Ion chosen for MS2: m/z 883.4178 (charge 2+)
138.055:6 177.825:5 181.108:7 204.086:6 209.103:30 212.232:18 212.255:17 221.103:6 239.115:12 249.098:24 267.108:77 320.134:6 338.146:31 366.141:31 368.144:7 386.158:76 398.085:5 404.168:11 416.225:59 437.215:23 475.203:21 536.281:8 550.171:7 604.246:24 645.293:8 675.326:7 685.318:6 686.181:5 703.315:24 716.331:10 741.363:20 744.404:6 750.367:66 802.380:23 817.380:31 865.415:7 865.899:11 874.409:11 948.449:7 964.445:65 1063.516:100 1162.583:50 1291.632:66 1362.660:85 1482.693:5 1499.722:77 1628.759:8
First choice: HEHAEVVFTANDSGPR [99%]
Modifications: none
Molecular formula: C75H112N24O26
Error: +1.7 ppm
Bond coverage: 11 of 15
Precursor neutral mass: 1764.821 Da
Peptide ends: one end was not made by the enzyme
Order not fixed by the main ion series: N11-D12, S13-R16
Labelled peaks: 181.108 is int HA-CO, 209.103 is int HA, 239.115 is a2+, 249.098 is b2-H2O+, 267.108 is b2+, 320.134 is int EHA-H2O, 338.146 is int EHA, 386.158 is b3-H2O+, 404.168 is b3+, 416.225 is y4+, 437.215 is int HAEV, 475.203 is b4+, 604.246 is b5+, 645.293 is y6+, 703.315 is b6+, 716.331 is y7+, 741.363 is y14-H2O++, 750.367 is y14++, 802.380 is b7+, 817.380 is y8+, 874.409 is parent-H2O++, 964.445 is y9+, 1063.516 is y10+, 1162.583 is y11+, 1291.632 is y12+, 1362.660 is y13+, 1482.693 is y14-NH3+, 1499.722 is y14+, 1628.759 is y15+

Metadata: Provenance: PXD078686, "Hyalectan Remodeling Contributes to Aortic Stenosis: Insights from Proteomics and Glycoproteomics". This sample is of Homo sapiens origin. Conditions of this sample: material: aortic valve leaflet; extract: 4 M guanidine hydrochloride extract (core matrisome), deglycosylated. The protease here was trypsin. The fragmentation method was HCD, and the measurements were made on Q Exactive HF.